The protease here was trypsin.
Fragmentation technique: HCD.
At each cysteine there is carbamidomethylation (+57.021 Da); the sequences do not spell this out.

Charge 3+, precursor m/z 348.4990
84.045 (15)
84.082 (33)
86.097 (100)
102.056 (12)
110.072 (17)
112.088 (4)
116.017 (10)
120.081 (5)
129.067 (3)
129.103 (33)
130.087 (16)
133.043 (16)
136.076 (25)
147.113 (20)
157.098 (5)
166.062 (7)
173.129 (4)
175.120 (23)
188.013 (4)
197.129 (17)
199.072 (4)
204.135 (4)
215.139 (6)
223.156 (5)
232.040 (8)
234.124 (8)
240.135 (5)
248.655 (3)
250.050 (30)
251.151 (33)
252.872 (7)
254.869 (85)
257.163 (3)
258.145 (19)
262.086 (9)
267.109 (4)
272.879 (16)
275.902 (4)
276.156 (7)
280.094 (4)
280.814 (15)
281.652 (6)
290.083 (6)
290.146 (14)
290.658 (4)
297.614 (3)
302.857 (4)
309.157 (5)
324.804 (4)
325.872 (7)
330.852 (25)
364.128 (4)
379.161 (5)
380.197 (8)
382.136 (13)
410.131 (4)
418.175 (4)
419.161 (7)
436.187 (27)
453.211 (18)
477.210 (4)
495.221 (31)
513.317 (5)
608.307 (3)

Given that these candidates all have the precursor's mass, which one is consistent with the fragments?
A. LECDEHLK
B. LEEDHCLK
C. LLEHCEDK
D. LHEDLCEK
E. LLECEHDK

D = LHEDLCEK.

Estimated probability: 0.99
What each peak is: 147.113 (y1), 276.156 (y2), 436.187 (y3), 251.151 (b2), 380.197 (b3), 495.221 (b4), 608.307 (b5), 129.103 (y1-H2O), 130.087 (y1-NH3), 258.145 (y2-H2O), 418.175 (y3-H2O), 419.161 (y3-NH3), 477.210 (b4-H2O), 223.156 (a2), 364.128 (internal-HED-H2O), 382.136 (internal-HED), 84.045 (E-H2O immonium), 84.082 (K-NH3 immonium), 86.097 (L/I immonium), 102.056 (E immonium), 110.072 (H immonium), 133.043 (C(cam) immonium)